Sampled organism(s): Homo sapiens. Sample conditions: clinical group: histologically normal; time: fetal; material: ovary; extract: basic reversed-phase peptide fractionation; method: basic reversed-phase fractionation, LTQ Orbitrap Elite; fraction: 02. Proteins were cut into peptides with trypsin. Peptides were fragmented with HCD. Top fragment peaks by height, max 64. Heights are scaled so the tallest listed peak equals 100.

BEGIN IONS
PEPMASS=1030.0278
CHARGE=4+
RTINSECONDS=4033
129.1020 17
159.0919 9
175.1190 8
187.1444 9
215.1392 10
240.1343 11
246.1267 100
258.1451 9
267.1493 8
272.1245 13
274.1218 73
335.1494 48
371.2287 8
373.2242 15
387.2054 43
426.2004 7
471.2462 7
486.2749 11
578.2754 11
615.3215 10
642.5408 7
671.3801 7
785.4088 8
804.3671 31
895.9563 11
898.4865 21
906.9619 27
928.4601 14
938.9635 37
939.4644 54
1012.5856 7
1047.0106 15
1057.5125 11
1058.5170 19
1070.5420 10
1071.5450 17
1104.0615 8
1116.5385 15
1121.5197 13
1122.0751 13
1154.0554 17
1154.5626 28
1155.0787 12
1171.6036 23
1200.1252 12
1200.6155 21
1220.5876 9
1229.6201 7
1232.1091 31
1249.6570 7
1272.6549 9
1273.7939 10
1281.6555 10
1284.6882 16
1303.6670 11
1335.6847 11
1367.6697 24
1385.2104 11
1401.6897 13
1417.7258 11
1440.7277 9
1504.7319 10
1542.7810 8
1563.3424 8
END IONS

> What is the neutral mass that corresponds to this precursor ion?
4116.082 Da, where the mass equals 4 times (m/z − 1.00728).

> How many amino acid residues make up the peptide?
36 residues in total.

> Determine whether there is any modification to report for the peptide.
Yes, the following: carbamidomethylation on C1, oxidation on M29 and carbamidomethylation on C35.

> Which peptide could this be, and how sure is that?
C(+57.02)IIVEEGKEILVGDVGVTITDPFKHFVGM(+15.99)LPEKDC(+57.02)R, secure, 99%

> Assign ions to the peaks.
a2 = 246.13, b2 = 274.12, y15 2+ 13C = 939.46, y2 = 335.15, b3 = 387.21, y15 2+ = 938.96, y21 2+ = 1232.11, y6 = 804.37, b10-NH3 = 1154.56, y15-CH4SO 2+ = 906.96, b10 = 1171.60, b9 = 1058.52, y19 2+ = 1154.06, b11 = 1284.69, PFK internal = 373.22, y17 2+ = 1047.01, y19-CH4SO 2+ = 1122.08, VGD internal = 272.12, y9 = 1121.52, y4 = 578.28, KE-H2O internal = 240.13, y9-CH4SO = 1057.51, b4 = 486.27, b5 = 615.32, TI internal = 215.14, y22 2+ = 1281.66, b26-NH3 2+ = 1440.73, TI-CO internal = 187.14, y22-H2O 2+ = 1272.65, y10 = 1220.59, KE internal = 258.15, KEI internal = 371.23, y1 = 175.12, IVEE internal = 471.25

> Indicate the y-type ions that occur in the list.
y1, y2, y4, y6, y9, y10, y15, y17, y19, y21 and y22.

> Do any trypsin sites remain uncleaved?
The count is 3, after K8, K24 and K33.

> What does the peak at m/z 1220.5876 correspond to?
At m/z 1220.5876 the ion is y10, which denotes the last 10 residues (VGMLPEKDCR), charge 1+.

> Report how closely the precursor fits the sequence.
Theory gives m/z 1030.0256; the error is then +2.1 ppm.